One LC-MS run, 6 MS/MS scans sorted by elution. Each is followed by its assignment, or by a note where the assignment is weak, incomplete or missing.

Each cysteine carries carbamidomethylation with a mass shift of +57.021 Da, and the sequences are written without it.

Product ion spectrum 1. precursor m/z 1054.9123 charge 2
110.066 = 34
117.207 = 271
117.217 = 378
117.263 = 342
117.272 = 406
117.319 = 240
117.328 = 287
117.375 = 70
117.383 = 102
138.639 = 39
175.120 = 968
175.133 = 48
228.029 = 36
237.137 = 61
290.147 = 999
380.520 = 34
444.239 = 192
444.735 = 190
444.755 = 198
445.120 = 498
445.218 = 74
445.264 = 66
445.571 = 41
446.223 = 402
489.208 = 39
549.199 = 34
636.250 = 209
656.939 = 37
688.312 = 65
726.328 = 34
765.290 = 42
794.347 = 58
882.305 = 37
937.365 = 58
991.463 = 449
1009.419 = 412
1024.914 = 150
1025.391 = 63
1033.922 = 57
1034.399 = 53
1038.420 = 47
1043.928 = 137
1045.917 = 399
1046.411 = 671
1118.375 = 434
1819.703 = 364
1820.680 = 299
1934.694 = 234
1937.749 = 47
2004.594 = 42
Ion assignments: y1 (175.120) | y2 (290.147) | y5 (636.250) | y6 (765.290) | y8 (991.463) | b2 (237.137) | b4 (489.208) | b9 (1118.375) | b15 (1819.703) | b16 (1934.694) | precursor-H2O++ (1045.917) | precursor-NH3++ (1046.411)
Putative IDs:
1) VHTECCHGDLLECADDR plus a sodium ion in place of a proton (+21.982 Da), site not determined (40%)

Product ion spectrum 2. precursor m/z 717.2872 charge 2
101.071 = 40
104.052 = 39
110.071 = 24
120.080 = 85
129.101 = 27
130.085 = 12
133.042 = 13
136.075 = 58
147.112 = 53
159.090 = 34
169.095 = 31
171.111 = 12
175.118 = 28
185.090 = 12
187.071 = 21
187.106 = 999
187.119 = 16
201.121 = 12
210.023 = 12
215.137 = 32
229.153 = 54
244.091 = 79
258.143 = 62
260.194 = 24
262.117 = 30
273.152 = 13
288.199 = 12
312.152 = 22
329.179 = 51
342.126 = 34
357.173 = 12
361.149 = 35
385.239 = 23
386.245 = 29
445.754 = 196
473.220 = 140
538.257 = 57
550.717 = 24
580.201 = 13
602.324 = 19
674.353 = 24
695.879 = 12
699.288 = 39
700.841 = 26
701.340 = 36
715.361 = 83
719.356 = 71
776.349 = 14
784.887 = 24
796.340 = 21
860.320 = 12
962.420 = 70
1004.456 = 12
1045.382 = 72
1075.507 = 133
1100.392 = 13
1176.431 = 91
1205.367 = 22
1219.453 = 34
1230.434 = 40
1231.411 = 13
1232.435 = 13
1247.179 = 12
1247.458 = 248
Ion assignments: y2 (187.106) | y3 (258.143) | b2 (262.117) | b5 (699.288) | b8 (1045.382) | b9 (1176.431) | b10 (1247.458) | y2-H2O (169.095) | b9-NH3++ (580.201) | b10-NH3 (1230.434) | int. GE (187.071) | immonium M (104.052) | immonium H (110.071) | immonium F (120.080) | immonium C(cam) (133.042) | immonium W (159.090)
Putative IDs:
1) FNWNHCGEMAPA (60%)

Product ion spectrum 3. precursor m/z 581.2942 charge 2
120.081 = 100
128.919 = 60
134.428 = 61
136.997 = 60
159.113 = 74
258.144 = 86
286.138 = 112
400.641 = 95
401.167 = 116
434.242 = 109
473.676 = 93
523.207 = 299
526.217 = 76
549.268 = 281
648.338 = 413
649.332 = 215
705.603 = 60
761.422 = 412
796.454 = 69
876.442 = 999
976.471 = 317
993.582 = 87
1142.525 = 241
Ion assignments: y3 (434.242) | y4 (549.268) | y5 (648.338) | y6 (761.422) | y7 (876.442) | b3 (286.138) | b4 (401.167) | a3 (258.144)
Putative IDs:
1) DGLDLVDTWK (99%)
Modified residues: none
Matched intensity: 57%
Protein match: Alkaline phosphatase, tissue-nonspecific isozyme (ALPL, P05186)
Peptide ends: one end was not made by the enzyme
Order not shown by the fragments: D1-L3, T8-K10

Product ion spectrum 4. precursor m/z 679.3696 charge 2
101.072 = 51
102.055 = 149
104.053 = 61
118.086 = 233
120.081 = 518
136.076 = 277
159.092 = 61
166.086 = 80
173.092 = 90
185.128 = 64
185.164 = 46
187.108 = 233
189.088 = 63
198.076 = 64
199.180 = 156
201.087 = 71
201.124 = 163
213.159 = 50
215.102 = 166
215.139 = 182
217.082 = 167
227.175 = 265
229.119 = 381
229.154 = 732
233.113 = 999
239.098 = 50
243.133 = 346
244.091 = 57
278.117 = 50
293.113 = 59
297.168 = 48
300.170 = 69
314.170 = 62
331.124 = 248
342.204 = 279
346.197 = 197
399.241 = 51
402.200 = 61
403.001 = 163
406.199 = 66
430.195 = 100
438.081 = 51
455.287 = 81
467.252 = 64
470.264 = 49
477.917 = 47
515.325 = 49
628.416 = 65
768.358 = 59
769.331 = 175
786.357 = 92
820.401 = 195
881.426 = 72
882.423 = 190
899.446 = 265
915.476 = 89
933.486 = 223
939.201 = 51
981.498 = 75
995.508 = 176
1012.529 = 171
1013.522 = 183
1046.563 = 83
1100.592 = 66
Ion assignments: y1 (118.086) | y2 (233.113) | y3 (346.197) | b2 (217.082) | b3 (331.124) | b4 (430.195) | b7 (786.357) | b8 (899.446) | b9 (1012.529) | y2-H2O (215.102) | b7-H2O (768.358) | b7-NH3 (769.331) | b8-NH3 (882.423) | b9-NH3 (995.508) | a2 (189.088) | a4 (402.200) | int. DLL (342.204) | int. DLLL (455.287) | int. QDLL (470.264) | immonium Q (101.072) | immonium E (102.055)
Putative IDs:
1) SENVQDLLLLDV (99%)
Modified residues: none
Matched intensity: 41%
Peptide ends: one end was not made by the enzyme
Order not shown by the fragments: S1-E2, Q5-L7

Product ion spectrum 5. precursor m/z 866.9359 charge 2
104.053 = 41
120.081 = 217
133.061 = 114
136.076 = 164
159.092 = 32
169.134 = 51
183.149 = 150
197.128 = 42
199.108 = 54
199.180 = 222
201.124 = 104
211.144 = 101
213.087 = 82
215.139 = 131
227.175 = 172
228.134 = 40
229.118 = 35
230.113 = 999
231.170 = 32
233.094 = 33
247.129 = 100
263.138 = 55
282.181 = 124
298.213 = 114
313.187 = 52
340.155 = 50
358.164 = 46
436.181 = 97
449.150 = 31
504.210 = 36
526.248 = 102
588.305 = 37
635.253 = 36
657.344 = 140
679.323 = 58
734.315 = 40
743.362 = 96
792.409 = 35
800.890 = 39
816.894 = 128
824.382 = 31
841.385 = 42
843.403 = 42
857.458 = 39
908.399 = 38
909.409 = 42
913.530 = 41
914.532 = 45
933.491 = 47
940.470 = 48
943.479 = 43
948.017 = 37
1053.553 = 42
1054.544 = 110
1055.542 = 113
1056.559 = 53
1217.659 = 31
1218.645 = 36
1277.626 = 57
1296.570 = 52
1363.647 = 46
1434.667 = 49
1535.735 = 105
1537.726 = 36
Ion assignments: y1 (133.061) | y2 (230.113) | b2 (233.094) | b5 (588.305) | b8 (943.479) | b9 (1056.559) | y2-NH3 (213.087) | immonium M (104.053) | immonium F (120.081)
Putative IDs:
1) TMLELLNQLDGFQPN (80%)

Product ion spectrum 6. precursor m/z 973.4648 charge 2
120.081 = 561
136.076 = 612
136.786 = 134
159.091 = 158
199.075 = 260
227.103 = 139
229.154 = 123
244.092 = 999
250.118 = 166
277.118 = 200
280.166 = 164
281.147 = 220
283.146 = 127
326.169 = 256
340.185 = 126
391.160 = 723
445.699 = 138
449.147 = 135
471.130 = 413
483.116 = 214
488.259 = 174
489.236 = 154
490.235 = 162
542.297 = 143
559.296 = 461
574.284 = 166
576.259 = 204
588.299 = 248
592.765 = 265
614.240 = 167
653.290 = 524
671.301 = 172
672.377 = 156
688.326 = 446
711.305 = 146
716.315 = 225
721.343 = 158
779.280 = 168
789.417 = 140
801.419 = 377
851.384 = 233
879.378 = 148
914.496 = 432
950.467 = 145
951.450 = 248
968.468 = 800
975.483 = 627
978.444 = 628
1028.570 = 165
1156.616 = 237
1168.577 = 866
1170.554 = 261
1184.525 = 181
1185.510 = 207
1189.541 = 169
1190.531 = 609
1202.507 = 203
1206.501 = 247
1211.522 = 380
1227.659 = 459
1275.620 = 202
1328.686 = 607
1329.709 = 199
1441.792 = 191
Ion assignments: y2 (281.147) | y5 (671.301) | y8 (968.468) | b2 (244.092) | b3 (391.160) | b6 (716.315) | b7 (879.378) | b8 (978.444) | b11 (1275.620) | y5-H2O (653.290) | y8-H2O (950.467) | y8-NH3 (951.450) | a6 (688.326) | a7 (851.384) | int. PEV (326.169) | int. PEVY (489.236) | int. PTVFE (574.284) | int. PEVYV (588.299) | immonium F (120.081) | immonium Y (136.076)
Putative IDs:
1) DQFPEVYVPTVFENYV (90%)
Modified residues: none
Matched intensity: 41%
Protein match: Transforming protein RhoA (RHOA, P61586)
Peptide ends: one end was not made by the enzyme
Order not shown by the fragments: D1-Q2, P4-V6, P9-V11, F12-N14, Y15-V16

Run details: The sample analysed here came from Homo sapiens. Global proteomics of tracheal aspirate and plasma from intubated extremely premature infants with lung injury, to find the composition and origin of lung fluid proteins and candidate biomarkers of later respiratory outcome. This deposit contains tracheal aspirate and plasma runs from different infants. Recorded for this sample: material: tracheal aspirate; clinical group: intubated premature infant with lung injury. Protease used: trypsin. The mass spectrometer used was Q Exactive, with HCD as the fragmentation method.